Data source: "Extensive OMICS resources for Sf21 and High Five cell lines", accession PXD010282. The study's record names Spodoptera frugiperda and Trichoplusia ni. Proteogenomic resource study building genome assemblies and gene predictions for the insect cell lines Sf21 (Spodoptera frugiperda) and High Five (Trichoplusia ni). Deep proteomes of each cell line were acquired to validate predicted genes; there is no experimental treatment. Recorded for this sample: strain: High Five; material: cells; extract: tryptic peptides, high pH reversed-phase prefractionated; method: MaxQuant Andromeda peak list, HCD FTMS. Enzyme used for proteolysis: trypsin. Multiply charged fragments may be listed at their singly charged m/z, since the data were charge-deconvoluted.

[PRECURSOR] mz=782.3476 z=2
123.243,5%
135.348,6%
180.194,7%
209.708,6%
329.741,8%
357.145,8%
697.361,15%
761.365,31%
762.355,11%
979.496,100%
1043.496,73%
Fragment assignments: y(11)-CH4SO = 979.496 | y(11) = 1043.496 | y(7) = 761.365 | y(7)-CH4SO = 697.361 | b(4)-NH3 = 357.145
Assignment: NSTAM(ox)PGGAPPSM(ox)ASR
ID confidence: weak